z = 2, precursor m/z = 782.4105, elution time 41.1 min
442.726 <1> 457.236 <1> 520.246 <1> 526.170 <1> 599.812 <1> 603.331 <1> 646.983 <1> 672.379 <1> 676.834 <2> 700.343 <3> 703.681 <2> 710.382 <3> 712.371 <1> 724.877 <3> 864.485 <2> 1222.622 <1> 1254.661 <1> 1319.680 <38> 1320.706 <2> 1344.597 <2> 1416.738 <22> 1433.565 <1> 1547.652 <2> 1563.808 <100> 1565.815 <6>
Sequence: FPPPNFPGPRFPPP
Reliability: 0.99
Other possibilities: n/a
Molecular formula: C79H106N18O16; Matched intensity: 86%; Bond coverage: 7 of 13; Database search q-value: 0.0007
Labelled peaks: 457.236: y4; 700.343: b6; 724.877: b13^2; 864.485: y8; 1222.622: y11; 1254.661: b11; 1319.680: y12; 1416.738: y13; 1563.808: prec

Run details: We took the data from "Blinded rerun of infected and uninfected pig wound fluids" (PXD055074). Organism of origin: Sus scrofa domesticus. Conditions of this sample: material: wound fluid from dressing; time: 24 hours post infection (day 1); extract: endogenous peptides (30 kDa filtrate). Peptides were produced with trypsin as the protease. MS instrument: timsTOF HT.